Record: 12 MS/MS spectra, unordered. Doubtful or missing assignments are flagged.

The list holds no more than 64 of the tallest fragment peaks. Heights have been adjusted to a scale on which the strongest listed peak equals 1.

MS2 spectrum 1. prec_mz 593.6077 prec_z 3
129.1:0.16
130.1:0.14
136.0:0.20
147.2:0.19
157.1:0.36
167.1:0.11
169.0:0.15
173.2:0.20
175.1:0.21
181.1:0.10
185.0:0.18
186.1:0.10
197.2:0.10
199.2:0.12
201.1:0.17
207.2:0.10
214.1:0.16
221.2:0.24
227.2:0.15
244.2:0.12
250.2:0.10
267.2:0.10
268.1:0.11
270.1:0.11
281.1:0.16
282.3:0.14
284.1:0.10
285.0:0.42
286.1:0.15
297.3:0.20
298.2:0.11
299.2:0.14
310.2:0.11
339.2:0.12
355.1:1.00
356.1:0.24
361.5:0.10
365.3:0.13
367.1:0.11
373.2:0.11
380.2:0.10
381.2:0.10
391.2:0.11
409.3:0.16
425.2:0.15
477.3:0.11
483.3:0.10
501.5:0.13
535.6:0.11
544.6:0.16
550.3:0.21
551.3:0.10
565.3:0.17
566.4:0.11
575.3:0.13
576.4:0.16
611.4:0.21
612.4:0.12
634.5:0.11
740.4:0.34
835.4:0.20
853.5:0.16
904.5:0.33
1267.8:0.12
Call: VNTVDS[Phospho]TELEWHIR [weak, 55%]; alternatively VNTVDST[Phospho]ELEWHIR [weak, 40%]
Annotation (top candidate):
129.1:0.16 n/a
130.1:0.14 n/a
136.0:0.20 n/a
147.2:0.19 n/a
157.1:0.36 y1-H2O
167.1:0.11 n/a
169.0:0.15 n/a
173.2:0.20 n/a
175.1:0.21 y1
181.1:0.10 n/a
185.0:0.18 n/a
186.1:0.10 n/a
197.2:0.10 n/a
199.2:0.12 n/a
201.1:0.17 n/a
207.2:0.10 n/a
214.1:0.16 b2
221.2:0.24 n/a
227.2:0.15 n/a
244.2:0.12 n/a
250.2:0.10 n/a
267.2:0.10 n/a
268.1:0.11 n/a
270.1:0.11 n/a
281.1:0.16 n/a
282.3:0.14 n/a
284.1:0.10 n/a
285.0:0.42 n/a
286.1:0.15 n/a
297.3:0.20 n/a
298.2:0.11 n/a
299.2:0.14 n/a
310.2:0.11 n/a
339.2:0.12 n/a
355.1:1.00 n/a
356.1:0.24 n/a
361.5:0.10 n/a
365.3:0.13 n/a
367.1:0.11 n/a
373.2:0.11 n/a
380.2:0.10 n/a
381.2:0.10 n/a
391.2:0.11 n/a
409.3:0.16 n/a
425.2:0.15 y3
477.3:0.11 n/a
483.3:0.10 n/a
501.5:0.13 n/a
535.6:0.11 n/a
544.6:0.16 n/a
550.3:0.21 n/a
551.3:0.10 n/a
565.3:0.17 n/a
566.4:0.11 n/a
575.3:0.13 n/a
576.4:0.16 n/a
611.4:0.21 y4
612.4:0.12 n/a
634.5:0.11 y10-H3PO4++
740.4:0.34 y5
835.4:0.20 n/a
853.5:0.16 y6
904.5:0.33 n/a
1267.8:0.12 n/a

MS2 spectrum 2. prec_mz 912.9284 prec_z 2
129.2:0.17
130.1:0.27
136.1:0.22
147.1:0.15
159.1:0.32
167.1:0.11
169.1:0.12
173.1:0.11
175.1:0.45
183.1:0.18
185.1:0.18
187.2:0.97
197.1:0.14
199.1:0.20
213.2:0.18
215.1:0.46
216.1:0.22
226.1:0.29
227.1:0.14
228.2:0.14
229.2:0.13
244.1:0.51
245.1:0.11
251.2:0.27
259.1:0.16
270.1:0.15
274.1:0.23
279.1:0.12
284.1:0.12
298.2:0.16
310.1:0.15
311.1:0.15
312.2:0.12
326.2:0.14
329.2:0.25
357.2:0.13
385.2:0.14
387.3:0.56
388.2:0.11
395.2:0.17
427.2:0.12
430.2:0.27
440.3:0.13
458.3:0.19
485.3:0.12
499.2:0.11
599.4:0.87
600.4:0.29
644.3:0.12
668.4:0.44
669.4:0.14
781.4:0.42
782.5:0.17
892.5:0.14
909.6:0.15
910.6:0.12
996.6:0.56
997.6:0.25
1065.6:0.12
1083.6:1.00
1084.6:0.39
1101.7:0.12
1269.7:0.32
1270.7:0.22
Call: TLNEWSSQIS[Phospho]PDLVR [strong, 90%]; alternatively TLNEWSS[Phospho]QISPDLVR [very weak, 5%]
Elemental formula: C76H122N21O29P
Explained intensity: 61%
Annotation (top candidate):
129.2:0.17 n/a
130.1:0.27 n/a
136.1:0.22 n/a
147.1:0.15 n/a
159.1:0.32 immonium W
167.1:0.11 n/a
169.1:0.12 n/a
173.1:0.11 n/a
175.1:0.45 y1
183.1:0.18 n/a
185.1:0.18 n/a
187.2:0.97 a2
197.1:0.14 b2-H2O
199.1:0.20 n/a
213.2:0.18 n/a
215.1:0.46 b2
216.1:0.22 n/a
226.1:0.29 n/a
227.1:0.14 n/a
228.2:0.14 n/a
229.2:0.13 n/a
244.1:0.51 n/a
245.1:0.11 n/a
251.2:0.27 n/a
259.1:0.16 n/a
270.1:0.15 n/a
274.1:0.23 y2
279.1:0.12 n/a
284.1:0.12 n/a
298.2:0.16 n/a
310.1:0.15 n/a
311.1:0.15 n/a
312.2:0.12 n/a
326.2:0.14 n/a
329.2:0.25 b3
357.2:0.13 n/a
385.2:0.14 n/a
387.3:0.56 y3
388.2:0.11 y3 M+1
395.2:0.17 n/a
427.2:0.12 n/a
430.2:0.27 a4
440.3:0.13 b4-H2O
458.3:0.19 b4
485.3:0.12 y4-NH3
499.2:0.11 n/a
599.4:0.87 y5
600.4:0.29 y5 M+1
644.3:0.12 b5
668.4:0.44 y6-H3PO4
669.4:0.14 y6-H3PO4 M+1
781.4:0.42 y7-H3PO4
782.5:0.17 y7-H3PO4 M+1
892.5:0.14 n/a
909.6:0.15 y8-H3PO4
910.6:0.12 n/a
996.6:0.56 y9-H3PO4
997.6:0.25 y9-H3PO4 M+1
1065.6:0.12 n/a
1083.6:1.00 y10-H3PO4
1084.6:0.39 y10-H3PO4 M+1
1101.7:0.12 n/a
1269.7:0.32 y11-H3PO4
1270.7:0.22 y11-H3PO4 M+1

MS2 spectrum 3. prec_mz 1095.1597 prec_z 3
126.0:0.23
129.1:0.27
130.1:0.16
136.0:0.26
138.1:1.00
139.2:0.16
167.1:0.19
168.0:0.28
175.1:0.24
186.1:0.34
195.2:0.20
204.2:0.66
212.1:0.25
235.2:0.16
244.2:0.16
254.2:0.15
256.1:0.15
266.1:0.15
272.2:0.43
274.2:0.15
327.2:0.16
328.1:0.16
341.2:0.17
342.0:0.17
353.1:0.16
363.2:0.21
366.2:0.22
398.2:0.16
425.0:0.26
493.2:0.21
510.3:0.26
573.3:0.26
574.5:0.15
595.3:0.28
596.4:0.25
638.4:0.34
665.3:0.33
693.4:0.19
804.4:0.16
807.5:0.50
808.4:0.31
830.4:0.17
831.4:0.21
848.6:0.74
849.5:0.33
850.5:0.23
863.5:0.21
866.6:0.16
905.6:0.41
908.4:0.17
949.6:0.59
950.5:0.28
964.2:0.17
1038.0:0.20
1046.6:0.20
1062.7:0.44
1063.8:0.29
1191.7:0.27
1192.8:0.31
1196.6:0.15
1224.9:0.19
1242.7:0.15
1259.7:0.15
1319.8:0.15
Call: none found

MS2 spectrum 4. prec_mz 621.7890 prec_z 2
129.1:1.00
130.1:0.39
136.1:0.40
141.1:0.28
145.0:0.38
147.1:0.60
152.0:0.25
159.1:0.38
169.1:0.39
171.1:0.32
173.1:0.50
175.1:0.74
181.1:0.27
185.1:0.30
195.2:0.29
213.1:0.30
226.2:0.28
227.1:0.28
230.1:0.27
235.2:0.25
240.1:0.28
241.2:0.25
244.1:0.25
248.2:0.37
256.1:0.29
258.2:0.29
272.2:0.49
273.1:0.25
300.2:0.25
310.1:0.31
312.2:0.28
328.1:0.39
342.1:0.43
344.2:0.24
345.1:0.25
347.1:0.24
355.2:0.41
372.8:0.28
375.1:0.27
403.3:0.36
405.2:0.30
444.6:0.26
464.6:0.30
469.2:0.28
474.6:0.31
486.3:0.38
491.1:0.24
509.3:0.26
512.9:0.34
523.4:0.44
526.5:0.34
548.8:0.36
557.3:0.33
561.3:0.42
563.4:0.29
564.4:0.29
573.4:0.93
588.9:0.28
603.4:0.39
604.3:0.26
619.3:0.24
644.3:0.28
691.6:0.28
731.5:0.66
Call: TATS[Phospho]ASASPTLR [weak, 45%]; alternatively TAT[Phospho]SASASPTLR [weak, 40%]; alternatively TATSAS[Phospho]ASPTLR [very weak, 5%]
Annotation (top candidate):
129.1:1.00 n/a
130.1:0.39 n/a
136.1:0.40 n/a
141.1:0.28 n/a
145.0:0.38 a2
147.1:0.60 n/a
152.0:0.25 n/a
159.1:0.38 n/a
169.1:0.39 n/a
171.1:0.32 n/a
173.1:0.50 b2
175.1:0.74 y1
181.1:0.27 n/a
185.1:0.30 n/a
195.2:0.29 n/a
213.1:0.30 n/a
226.2:0.28 n/a
227.1:0.28 n/a
230.1:0.27 n/a
235.2:0.25 n/a
240.1:0.28 n/a
241.2:0.25 n/a
244.1:0.25 n/a
248.2:0.37 n/a
256.1:0.29 b3-H2O
258.2:0.29 n/a
272.2:0.49 n/a
273.1:0.25 n/a
300.2:0.25 n/a
310.1:0.31 n/a
312.2:0.28 n/a
328.1:0.39 n/a
342.1:0.43 n/a
344.2:0.24 n/a
345.1:0.25 n/a
347.1:0.24 n/a
355.2:0.41 n/a
372.8:0.28 n/a
375.1:0.27 n/a
403.3:0.36 n/a
405.2:0.30 n/a
444.6:0.26 n/a
464.6:0.30 n/a
469.2:0.28 n/a
474.6:0.31 n/a
486.3:0.38 y4
491.1:0.24 n/a
509.3:0.26 n/a
512.9:0.34 n/a
523.4:0.44 n/a
526.5:0.34 n/a
548.8:0.36 n/a
557.3:0.33 n/a
561.3:0.42 n/a
563.4:0.29 n/a
564.4:0.29 n/a
573.4:0.93 n/a
588.9:0.28 n/a
603.4:0.39 n/a
604.3:0.26 n/a
619.3:0.24 n/a
644.3:0.28 y6
691.6:0.28 n/a
731.5:0.66 y7

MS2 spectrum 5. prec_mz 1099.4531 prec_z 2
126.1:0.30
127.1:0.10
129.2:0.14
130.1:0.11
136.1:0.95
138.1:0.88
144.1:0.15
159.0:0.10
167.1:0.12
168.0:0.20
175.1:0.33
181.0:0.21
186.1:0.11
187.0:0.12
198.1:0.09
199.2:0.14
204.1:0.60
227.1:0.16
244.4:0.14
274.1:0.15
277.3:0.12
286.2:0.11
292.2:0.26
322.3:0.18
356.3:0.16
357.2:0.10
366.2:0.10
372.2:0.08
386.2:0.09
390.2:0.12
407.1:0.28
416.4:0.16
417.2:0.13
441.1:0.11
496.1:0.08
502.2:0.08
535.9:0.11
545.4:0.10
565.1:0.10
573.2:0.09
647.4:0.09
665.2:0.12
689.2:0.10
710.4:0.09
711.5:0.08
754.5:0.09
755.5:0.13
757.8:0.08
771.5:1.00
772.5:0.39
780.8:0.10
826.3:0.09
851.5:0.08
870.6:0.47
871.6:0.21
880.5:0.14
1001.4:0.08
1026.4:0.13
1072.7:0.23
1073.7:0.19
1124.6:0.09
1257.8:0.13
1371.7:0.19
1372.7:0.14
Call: no peptide assigned

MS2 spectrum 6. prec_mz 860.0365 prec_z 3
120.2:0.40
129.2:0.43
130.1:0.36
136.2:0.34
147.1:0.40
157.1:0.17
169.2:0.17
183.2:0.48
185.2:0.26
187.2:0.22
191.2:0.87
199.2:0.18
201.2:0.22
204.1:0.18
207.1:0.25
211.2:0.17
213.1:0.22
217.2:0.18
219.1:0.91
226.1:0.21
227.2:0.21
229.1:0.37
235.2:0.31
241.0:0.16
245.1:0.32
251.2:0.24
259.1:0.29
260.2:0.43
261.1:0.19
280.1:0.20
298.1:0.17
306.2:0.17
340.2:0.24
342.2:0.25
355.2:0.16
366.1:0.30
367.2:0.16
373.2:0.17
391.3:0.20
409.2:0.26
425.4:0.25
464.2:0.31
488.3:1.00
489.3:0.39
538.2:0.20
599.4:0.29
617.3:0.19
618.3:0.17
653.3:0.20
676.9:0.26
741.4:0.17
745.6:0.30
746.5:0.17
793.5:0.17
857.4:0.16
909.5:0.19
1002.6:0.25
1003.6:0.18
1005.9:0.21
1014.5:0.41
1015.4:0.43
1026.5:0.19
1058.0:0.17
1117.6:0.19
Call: FAFSPLS[Phospho]EEDEEDEQKEPMLK [strong, 85%]; alternatively FAFS[Phospho]PLSEEDEEDEQKEPMLK [very weak, 10%]
Elemental formula: C109H165N24O44PS
Explained intensity: 43%
Annotation (top candidate):
120.2:0.40 immonium F
129.2:0.43 y1-H2O
130.1:0.36 n/a
136.2:0.34 n/a
147.1:0.40 y1
157.1:0.17 n/a
169.2:0.17 n/a
183.2:0.48 n/a
185.2:0.26 n/a
187.2:0.22 n/a
191.2:0.87 a2
199.2:0.18 n/a
201.2:0.22 b2-H2O
204.1:0.18 n/a
207.1:0.25 n/a
211.2:0.17 n/a
213.1:0.22 n/a
217.2:0.18 n/a
219.1:0.91 b2
226.1:0.21 n/a
227.2:0.21 n/a
229.1:0.37 n/a
235.2:0.31 n/a
241.0:0.16 n/a
245.1:0.32 n/a
251.2:0.24 n/a
259.1:0.29 n/a
260.2:0.43 y2
261.1:0.19 n/a
280.1:0.20 n/a
298.1:0.17 n/a
306.2:0.17 n/a
340.2:0.24 n/a
342.2:0.25 n/a
355.2:0.16 n/a
366.1:0.30 b3
367.2:0.16 n/a
373.2:0.17 y3-H2O or y6++
391.3:0.20 y3
409.2:0.26 n/a
425.4:0.25 n/a
464.2:0.31 n/a
488.3:1.00 y4
489.3:0.39 y4 M+1
538.2:0.20 n/a
599.4:0.29 y5-H2O
617.3:0.19 y5
618.3:0.17 n/a
653.3:0.20 n/a
676.9:0.26 n/a
741.4:0.17 n/a
745.6:0.30 n/a
746.5:0.17 n/a
793.5:0.17 n/a
857.4:0.16 n/a
909.5:0.19 y15-H3PO4++
1002.6:0.25 y8
1003.6:0.18 y8 M+1
1005.9:0.21 n/a
1014.5:0.41 n/a
1015.4:0.43 y16++
1026.5:0.19 n/a
1058.0:0.17 y18-H3PO4++
1117.6:0.19 y9

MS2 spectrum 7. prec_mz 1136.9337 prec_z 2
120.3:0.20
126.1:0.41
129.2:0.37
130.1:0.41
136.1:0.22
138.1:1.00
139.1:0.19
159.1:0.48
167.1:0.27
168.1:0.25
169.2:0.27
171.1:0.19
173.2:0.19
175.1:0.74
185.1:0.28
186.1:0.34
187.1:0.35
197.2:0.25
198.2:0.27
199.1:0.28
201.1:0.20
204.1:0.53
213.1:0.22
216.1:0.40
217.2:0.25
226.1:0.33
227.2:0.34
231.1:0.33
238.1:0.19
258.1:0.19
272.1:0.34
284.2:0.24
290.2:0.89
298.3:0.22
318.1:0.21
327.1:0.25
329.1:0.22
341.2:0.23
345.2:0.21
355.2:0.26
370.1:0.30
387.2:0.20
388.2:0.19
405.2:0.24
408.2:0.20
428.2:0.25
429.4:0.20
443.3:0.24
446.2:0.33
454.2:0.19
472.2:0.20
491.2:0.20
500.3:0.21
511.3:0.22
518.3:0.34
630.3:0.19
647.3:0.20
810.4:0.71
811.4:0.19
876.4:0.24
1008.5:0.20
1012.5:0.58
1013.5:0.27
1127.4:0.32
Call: NTFTAWS[Phospho]EEDSDYEIDDR [moderate, 65%]; alternatively NTFT[Phospho]AWSEEDSDYEIDDR [very weak, 35%]
Annotation (top candidate):
120.3:0.20 n/a
126.1:0.41 n/a
129.2:0.37 n/a
130.1:0.41 n/a
136.1:0.22 immonium Y
138.1:1.00 n/a
139.1:0.19 n/a
159.1:0.48 immonium W
167.1:0.27 n/a
168.1:0.25 n/a
169.2:0.27 n/a
171.1:0.19 n/a
173.2:0.19 n/a
175.1:0.74 y1
185.1:0.28 n/a
186.1:0.34 n/a
187.1:0.35 n/a
197.2:0.25 n/a
198.2:0.27 n/a
199.1:0.28 b2-NH3
201.1:0.20 n/a
204.1:0.53 n/a
213.1:0.22 n/a
216.1:0.40 b2
217.2:0.25 n/a
226.1:0.33 n/a
227.2:0.34 n/a
231.1:0.33 n/a
238.1:0.19 n/a
258.1:0.19 n/a
272.1:0.34 n/a
284.2:0.24 n/a
290.2:0.89 y2
298.3:0.22 n/a
318.1:0.21 n/a
327.1:0.25 n/a
329.1:0.22 n/a
341.2:0.23 n/a
345.2:0.21 b3-H2O
355.2:0.26 n/a
370.1:0.30 n/a
387.2:0.20 y3-H2O
388.2:0.19 n/a
405.2:0.24 y3
408.2:0.20 n/a
428.2:0.25 n/a
429.4:0.20 n/a
443.3:0.24 n/a
446.2:0.33 b4-H2O
454.2:0.19 n/a
472.2:0.20 n/a
491.2:0.20 n/a
500.3:0.21 n/a
511.3:0.22 n/a
518.3:0.34 y4
630.3:0.19 y5-NH3
647.3:0.20 y5
810.4:0.71 y6
811.4:0.19 y6 M+1
876.4:0.24 n/a
1008.5:0.20 n/a
1012.5:0.58 y8
1013.5:0.27 y8 M+1
1127.4:0.32 y9

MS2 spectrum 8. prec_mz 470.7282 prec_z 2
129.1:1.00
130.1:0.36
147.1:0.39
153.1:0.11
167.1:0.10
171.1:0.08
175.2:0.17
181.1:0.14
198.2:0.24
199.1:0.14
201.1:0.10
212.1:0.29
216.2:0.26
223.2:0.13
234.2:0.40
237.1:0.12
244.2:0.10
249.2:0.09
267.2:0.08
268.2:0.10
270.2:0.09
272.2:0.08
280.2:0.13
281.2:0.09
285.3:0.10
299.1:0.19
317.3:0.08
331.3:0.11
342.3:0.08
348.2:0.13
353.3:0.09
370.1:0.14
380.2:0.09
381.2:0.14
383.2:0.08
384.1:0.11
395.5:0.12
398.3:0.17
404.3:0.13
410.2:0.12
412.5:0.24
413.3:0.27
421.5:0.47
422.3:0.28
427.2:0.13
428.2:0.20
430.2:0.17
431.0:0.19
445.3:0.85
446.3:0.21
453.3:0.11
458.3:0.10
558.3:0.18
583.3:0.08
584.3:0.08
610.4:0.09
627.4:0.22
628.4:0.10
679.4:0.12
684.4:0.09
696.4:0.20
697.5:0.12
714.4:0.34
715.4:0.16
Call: KSS[Phospho]LPNSK [moderate, 65%]; alternatively KS[Phospho]SLPNSK [very weak, 35%]
Annotation (top candidate):
129.1:1.00 y1-H2O
130.1:0.36 n/a
147.1:0.39 y1
153.1:0.11 n/a
167.1:0.10 n/a
171.1:0.08 n/a
175.2:0.17 n/a
181.1:0.14 n/a
198.2:0.24 b2-H2O
199.1:0.14 n/a
201.1:0.10 n/a
212.1:0.29 n/a
216.2:0.26 b2
223.2:0.13 n/a
234.2:0.40 y2
237.1:0.12 n/a
244.2:0.10 n/a
249.2:0.09 n/a
267.2:0.08 n/a
268.2:0.10 n/a
270.2:0.09 n/a
272.2:0.08 n/a
280.2:0.13 n/a
281.2:0.09 n/a
285.3:0.10 b3-H3PO4
299.1:0.19 n/a
317.3:0.08 n/a
331.3:0.11 n/a
342.3:0.08 n/a
348.2:0.13 y3
353.3:0.09 n/a
370.1:0.14 n/a
380.2:0.09 n/a
381.2:0.14 n/a
383.2:0.08 b3
384.1:0.11 n/a
395.5:0.12 n/a
398.3:0.17 b4-H3PO4
404.3:0.13 n/a
410.2:0.12 n/a
412.5:0.24 n/a
413.3:0.27 n/a
421.5:0.47 prec-H3PO4++
422.3:0.28 n/a
427.2:0.13 y4-H2O
428.2:0.20 y4-NH3
430.2:0.17 n/a
431.0:0.19 n/a
445.3:0.85 y4
446.3:0.21 y4 M+1
453.3:0.11 n/a
458.3:0.10 n/a
558.3:0.18 y5
583.3:0.08 n/a
584.3:0.08 n/a
610.4:0.09 n/a
627.4:0.22 y6-H3PO4
628.4:0.10 y6-H3PO4 M+1
679.4:0.12 n/a
684.4:0.09 n/a
696.4:0.20 b7-H3PO4
697.5:0.12 n/a
714.4:0.34 y7-H3PO4
715.4:0.16 y7-H3PO4 M+1

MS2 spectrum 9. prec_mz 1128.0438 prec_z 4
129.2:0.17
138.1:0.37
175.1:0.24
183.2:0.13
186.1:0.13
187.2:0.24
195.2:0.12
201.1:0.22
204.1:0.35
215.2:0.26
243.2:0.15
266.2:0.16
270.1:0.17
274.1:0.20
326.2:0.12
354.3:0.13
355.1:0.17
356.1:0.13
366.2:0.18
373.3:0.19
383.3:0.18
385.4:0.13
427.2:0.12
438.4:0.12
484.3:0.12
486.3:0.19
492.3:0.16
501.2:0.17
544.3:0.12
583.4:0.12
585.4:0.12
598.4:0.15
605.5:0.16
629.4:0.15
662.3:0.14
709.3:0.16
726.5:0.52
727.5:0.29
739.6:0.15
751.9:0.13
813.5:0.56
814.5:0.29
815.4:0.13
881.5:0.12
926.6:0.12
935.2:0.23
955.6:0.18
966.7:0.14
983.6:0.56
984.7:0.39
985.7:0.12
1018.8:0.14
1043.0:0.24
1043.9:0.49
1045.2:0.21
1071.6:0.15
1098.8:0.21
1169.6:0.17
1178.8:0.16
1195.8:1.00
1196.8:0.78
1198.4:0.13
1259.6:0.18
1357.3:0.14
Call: unknown

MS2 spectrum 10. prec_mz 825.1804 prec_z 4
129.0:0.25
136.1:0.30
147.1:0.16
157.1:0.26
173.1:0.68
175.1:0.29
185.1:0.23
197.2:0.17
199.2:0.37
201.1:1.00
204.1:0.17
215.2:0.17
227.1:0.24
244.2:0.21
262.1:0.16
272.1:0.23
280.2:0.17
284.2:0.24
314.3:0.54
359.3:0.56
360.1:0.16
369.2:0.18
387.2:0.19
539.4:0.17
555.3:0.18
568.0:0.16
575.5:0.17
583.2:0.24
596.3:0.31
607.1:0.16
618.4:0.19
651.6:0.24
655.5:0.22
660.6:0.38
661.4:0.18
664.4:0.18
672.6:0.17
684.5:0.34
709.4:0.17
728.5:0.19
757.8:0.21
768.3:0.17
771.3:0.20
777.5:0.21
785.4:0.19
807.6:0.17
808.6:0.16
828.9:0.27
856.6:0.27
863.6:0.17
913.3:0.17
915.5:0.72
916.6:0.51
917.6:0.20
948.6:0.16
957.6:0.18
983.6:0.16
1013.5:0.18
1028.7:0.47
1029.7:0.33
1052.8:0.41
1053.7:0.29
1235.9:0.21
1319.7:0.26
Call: SLILTSTS[Phospho]PTLPRPHSPLPGHLGSSPLDSPR [weak, 45%]; alternatively SLILTS[Phospho]TSPTLPRPHSPLPGHLGSSPLDSPR [very weak, 15%]; alternatively SLILT[Phospho]STSPTLPRPHSPLPGHLGSSPLDSPR [very weak, 10%]; alternatively SLILTST[Phospho]SPTLPRPHSPLPGHLGSSPLDSPR [very weak, 10%]; alternatively another sequence or form [very weak, 20%]
Annotation (top candidate):
129.0:0.25 n/a
136.1:0.30 n/a
147.1:0.16 n/a
157.1:0.26 n/a
173.1:0.68 a2
175.1:0.29 y1
185.1:0.23 n/a
197.2:0.17 n/a
199.2:0.37 n/a
201.1:1.00 b2
204.1:0.17 n/a
215.2:0.17 n/a
227.1:0.24 n/a
244.2:0.21 n/a
262.1:0.16 n/a
272.1:0.23 y2
280.2:0.17 n/a
284.2:0.24 n/a
314.3:0.54 b3
359.3:0.56 y3
360.1:0.16 y3 M+1
369.2:0.18 n/a
387.2:0.19 n/a
539.4:0.17 n/a
555.3:0.18 n/a
568.0:0.16 n/a
575.5:0.17 n/a
583.2:0.24 n/a
596.3:0.31 n/a
607.1:0.16 n/a
618.4:0.19 n/a
651.6:0.24 n/a
655.5:0.22 n/a
660.6:0.38 b18+++ or y13++
661.4:0.18 n/a
664.4:0.18 n/a
672.6:0.17 n/a
684.5:0.34 y6
709.4:0.17 n/a
728.5:0.19 n/a
757.8:0.21 b21+++
768.3:0.17 n/a
771.3:0.20 y7
777.5:0.21 n/a
785.4:0.19 b8-H3PO4
807.6:0.17 n/a
808.6:0.16 n/a
828.9:0.27 n/a
856.6:0.27 n/a
863.6:0.17 n/a
913.3:0.17 n/a
915.5:0.72 y9
916.6:0.51 y9 M+1
917.6:0.20 n/a
948.6:0.16 n/a
957.6:0.18 n/a
983.6:0.16 b10-H3PO4
1013.5:0.18 n/a
1028.7:0.47 y10
1029.7:0.33 y10 M+1
1052.8:0.41 y20++
1053.7:0.29 n/a
1235.9:0.21 n/a
1319.7:0.26 y13

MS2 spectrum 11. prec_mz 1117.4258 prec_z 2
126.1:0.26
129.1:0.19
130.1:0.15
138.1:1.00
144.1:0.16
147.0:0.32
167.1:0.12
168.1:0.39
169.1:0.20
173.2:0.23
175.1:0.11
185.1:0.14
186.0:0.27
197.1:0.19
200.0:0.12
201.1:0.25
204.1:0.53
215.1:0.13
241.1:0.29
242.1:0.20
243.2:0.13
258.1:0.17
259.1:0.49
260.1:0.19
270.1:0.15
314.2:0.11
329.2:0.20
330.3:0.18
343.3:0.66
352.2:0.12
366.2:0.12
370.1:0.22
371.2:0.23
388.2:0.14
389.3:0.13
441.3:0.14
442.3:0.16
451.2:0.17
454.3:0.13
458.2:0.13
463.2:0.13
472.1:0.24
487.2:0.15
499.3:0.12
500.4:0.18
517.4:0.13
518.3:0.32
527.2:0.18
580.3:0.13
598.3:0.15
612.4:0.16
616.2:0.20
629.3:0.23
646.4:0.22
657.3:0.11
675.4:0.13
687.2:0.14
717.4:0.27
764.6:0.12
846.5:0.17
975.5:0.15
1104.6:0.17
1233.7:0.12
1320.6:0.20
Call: AES[Phospho]SDSGAESEEEEAQEELK [weak, 45%]; alternatively AESS[Phospho]DSGAESEEEEAQEELK [very weak, 30%]; alternatively AESSDS[Phospho]GAESEEEEAQEELK [very weak, 25%]
Annotation (top candidate):
126.1:0.26 n/a
129.1:0.19 y1-H2O
130.1:0.15 n/a
138.1:1.00 n/a
144.1:0.16 n/a
147.0:0.32 y1
167.1:0.12 n/a
168.1:0.39 n/a
169.1:0.20 n/a
173.2:0.23 a2
175.1:0.11 n/a
185.1:0.14 n/a
186.0:0.27 n/a
197.1:0.19 n/a
200.0:0.12 n/a
201.1:0.25 b2
204.1:0.53 n/a
215.1:0.13 n/a
241.1:0.29 n/a
242.1:0.20 n/a
243.2:0.13 n/a
258.1:0.17 n/a
259.1:0.49 n/a
260.1:0.19 n/a
270.1:0.15 b3-H3PO4
314.2:0.11 n/a
329.2:0.20 n/a
330.3:0.18 n/a
343.3:0.66 n/a
352.2:0.12 n/a
366.2:0.12 n/a
370.1:0.22 n/a
371.2:0.23 n/a
388.2:0.14 n/a
389.3:0.13 n/a
441.3:0.14 n/a
442.3:0.16 n/a
451.2:0.17 n/a
454.3:0.13 n/a
458.2:0.13 n/a
463.2:0.13 n/a
472.1:0.24 b5-H3PO4
487.2:0.15 n/a
499.3:0.12 n/a
500.4:0.18 n/a
517.4:0.13 n/a
518.3:0.32 y4
527.2:0.18 n/a
580.3:0.13 n/a
598.3:0.15 n/a
612.4:0.16 n/a
616.2:0.20 b7-H3PO4
629.3:0.23 n/a
646.4:0.22 y5
657.3:0.11 b6
675.4:0.13 n/a
687.2:0.14 b8-H3PO4
717.4:0.27 y6
764.6:0.12 n/a
846.5:0.17 y7
975.5:0.15 y8
1104.6:0.17 y9
1233.7:0.12 y10
1320.6:0.20 y11

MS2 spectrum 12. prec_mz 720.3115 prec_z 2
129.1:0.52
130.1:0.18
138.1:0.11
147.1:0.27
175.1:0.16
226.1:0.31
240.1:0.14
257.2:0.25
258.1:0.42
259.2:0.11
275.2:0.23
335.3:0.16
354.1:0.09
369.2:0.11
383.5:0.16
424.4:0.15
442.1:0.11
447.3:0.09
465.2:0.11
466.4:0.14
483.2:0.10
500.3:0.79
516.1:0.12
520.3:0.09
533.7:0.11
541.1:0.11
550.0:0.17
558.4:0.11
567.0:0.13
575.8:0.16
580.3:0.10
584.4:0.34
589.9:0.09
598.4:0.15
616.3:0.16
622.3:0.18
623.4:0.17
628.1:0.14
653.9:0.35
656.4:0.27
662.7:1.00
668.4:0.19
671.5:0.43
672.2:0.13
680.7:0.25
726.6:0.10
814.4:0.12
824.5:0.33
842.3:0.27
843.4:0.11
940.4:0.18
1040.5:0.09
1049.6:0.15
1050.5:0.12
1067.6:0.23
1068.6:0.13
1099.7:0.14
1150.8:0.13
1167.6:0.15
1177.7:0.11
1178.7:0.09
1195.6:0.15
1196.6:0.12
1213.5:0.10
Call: SSSS[Phospho]ERPEPQQK [strong, 85%]; alternatively SSS[Phospho]SERPEPQQK [very weak, 15%]
Elemental formula: C54H91N18O26P
Explained intensity: 38%
Annotation (top candidate):
129.1:0.52 y1-H2O
130.1:0.18 n/a
138.1:0.11 n/a
147.1:0.27 a2 or y1
175.1:0.16 b2
226.1:0.31 n/a
240.1:0.14 n/a
257.2:0.25 y2-H2O
258.1:0.42 y2-NH3
259.2:0.11 n/a
275.2:0.23 y2
335.3:0.16 n/a
354.1:0.09 n/a
369.2:0.11 n/a
383.5:0.16 n/a
424.4:0.15 n/a
442.1:0.11 n/a
447.3:0.09 n/a
465.2:0.11 n/a
466.4:0.14 n/a
483.2:0.10 n/a
500.3:0.79 y4
516.1:0.12 n/a
520.3:0.09 n/a
533.7:0.11 n/a
541.1:0.11 n/a
550.0:0.17 n/a
558.4:0.11 n/a
567.0:0.13 n/a
575.8:0.16 n/a
580.3:0.10 n/a
584.4:0.34 y10-H3PO4++
589.9:0.09 y9++
598.4:0.15 b11-H3PO4++
616.3:0.16 b6-H3PO4
622.3:0.18 n/a
623.4:0.17 n/a
628.1:0.14 n/a
653.9:0.35 n/a
656.4:0.27 n/a
662.7:1.00 n/a
668.4:0.19 n/a
671.5:0.43 prec-H3PO4++
672.2:0.13 n/a
680.7:0.25 n/a
726.6:0.10 n/a
814.4:0.12 n/a
824.5:0.33 n/a
842.3:0.27 b8-H3PO4
843.4:0.11 b8-H3PO4 M+1
940.4:0.18 b8
1040.5:0.09 n/a
1049.6:0.15 n/a
1050.5:0.12 n/a
1067.6:0.23 n/a
1068.6:0.13 n/a
1099.7:0.14 n/a
1150.8:0.13 n/a
1167.6:0.15 y10-H3PO4
1177.7:0.11 n/a
1178.7:0.09 n/a
1195.6:0.15 b11-H3PO4
1196.6:0.12 b11-H3PO4 M+1
1213.5:0.10 n/a

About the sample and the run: Material from Mus musculus was analysed. The experiment used Orbitrap Fusion Lumos as its mass spectrometer. MS2 resolution: low (0.5 m/z tolerance).